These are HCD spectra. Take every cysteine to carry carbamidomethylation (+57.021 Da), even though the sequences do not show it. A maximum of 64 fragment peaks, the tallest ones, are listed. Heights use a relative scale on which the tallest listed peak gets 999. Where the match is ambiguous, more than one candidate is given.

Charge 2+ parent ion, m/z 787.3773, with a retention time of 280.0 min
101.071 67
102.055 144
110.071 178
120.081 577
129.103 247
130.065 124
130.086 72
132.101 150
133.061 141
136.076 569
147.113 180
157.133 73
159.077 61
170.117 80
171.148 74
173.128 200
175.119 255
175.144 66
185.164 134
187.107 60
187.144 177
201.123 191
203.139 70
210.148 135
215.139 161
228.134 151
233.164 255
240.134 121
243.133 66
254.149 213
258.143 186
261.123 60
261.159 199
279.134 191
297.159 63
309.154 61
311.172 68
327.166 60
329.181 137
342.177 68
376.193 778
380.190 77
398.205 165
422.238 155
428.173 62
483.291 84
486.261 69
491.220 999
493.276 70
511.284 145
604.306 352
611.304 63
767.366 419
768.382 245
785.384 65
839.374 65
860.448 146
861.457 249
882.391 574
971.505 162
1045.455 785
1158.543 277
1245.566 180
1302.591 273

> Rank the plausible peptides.
ASLGSLYDYIN[+0.9840]SNR
Reliability: 95%

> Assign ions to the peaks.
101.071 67 unknown
102.055 144 unknown
110.071 178 unknown
120.081 577 unknown
129.103 247 unknown
130.065 124 unknown
130.086 72 unknown
132.101 150 unknown
133.061 141 unknown
136.076 569 imm. Y
147.113 180 unknown
157.133 73 unknown
159.077 61 b2+
170.117 80 unknown
171.148 74 unknown
173.128 200 internal SL-CO
175.119 255 y1+
175.144 66 unknown
185.164 134 unknown
187.107 60 unknown
187.144 177 unknown
201.123 191 internal SL
203.139 70 unknown
210.148 135 unknown
215.139 161 unknown
228.134 151 unknown
233.164 255 unknown
240.134 121 internal SLG-H2O
243.133 66 unknown
254.149 213 b3-H2O+
258.143 186 internal SLG
261.123 60 unknown
261.159 199 unknown
279.134 191 unknown
297.159 63 unknown
309.154 61 unknown
311.172 68 b4-H2O+
327.166 60 unknown
329.181 137 b4+
342.177 68 unknown
376.193 778 y3+
380.190 77 unknown
398.205 165 b5-H2O+
422.238 155 unknown
428.173 62 unknown
483.291 84 unknown
486.261 69 unknown
491.220 999 y4+
493.276 70 unknown
511.284 145 b6-H2O+
604.306 352 y5+
611.304 63 unknown
767.366 419 y6+
768.382 245 unknown
785.384 65 unknown
839.374 65 unknown
860.448 146 unknown
861.457 249 unknown
882.391 574 y7+
971.505 162 unknown
1045.455 785 y8+
1158.543 277 y9+
1245.566 180 y10+
1302.591 273 y11+

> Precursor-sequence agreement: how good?
m/z (calc) = 787.3783; error = -1.2 ppm.

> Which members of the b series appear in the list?
b2 and b4.

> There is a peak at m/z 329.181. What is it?
m/z 329.181 is labelled b4+, which refers to the first 4 residues (ASLG), charge 1+.

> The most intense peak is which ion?
The annotation at m/z 491.220 is y4+, which stands for the last 4 residues (NSNR), charge 1+.